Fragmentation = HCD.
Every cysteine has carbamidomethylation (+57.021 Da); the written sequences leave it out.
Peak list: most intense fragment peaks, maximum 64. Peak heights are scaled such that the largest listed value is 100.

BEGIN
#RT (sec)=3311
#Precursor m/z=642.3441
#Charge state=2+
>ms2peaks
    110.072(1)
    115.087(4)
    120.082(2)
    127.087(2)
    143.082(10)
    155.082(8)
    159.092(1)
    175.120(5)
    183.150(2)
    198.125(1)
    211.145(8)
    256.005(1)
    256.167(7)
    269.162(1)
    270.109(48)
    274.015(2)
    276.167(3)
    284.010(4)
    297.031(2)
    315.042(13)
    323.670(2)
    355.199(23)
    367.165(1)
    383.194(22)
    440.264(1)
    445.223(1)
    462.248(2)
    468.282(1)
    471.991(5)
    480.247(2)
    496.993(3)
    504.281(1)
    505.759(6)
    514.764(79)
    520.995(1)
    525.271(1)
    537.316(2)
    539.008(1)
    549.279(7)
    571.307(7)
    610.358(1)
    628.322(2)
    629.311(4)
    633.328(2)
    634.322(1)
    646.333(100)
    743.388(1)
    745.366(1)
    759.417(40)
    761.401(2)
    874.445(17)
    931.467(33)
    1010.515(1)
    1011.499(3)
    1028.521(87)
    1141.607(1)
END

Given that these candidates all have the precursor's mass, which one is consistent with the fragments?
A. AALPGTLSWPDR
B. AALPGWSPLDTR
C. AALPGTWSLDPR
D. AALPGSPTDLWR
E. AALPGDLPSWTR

The answer is E, AALPGDLPSWTR. Per candidate, the matched b and y ions number 9 for A, 11 for B, 9 for C, 9 for D and 15 for E.

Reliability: 99%
Assignments: {"646.333": "y5", "1028.521": "y9", "514.764": "y9 2+", "270.109": "int PGD", "759.417": "y6", "931.467": "y8", "383.194": "int LPGD", "874.445": "y7", "143.082": "b2", "211.145": "int LP", "155.082": "int PG", "256.167": "b3", "571.307": "y10 2+", "549.279": "y4", "505.759": "y9-H2O 2+", "175.120": "y1", "115.087": "a2", "629.311": "y5-NH3", "1011.499": "y9-NH3", "276.167": "y2", "462.248": "y3", "628.322": "y5-H2O", "183.150": "int LP-CO", "127.087": "int PG-CO", "480.247": "int PGDLP", "159.092": "imm W", "525.271": "b6", "1141.607": "y10", "445.223": "y3-NH3", "1010.515": "y9-H2O"}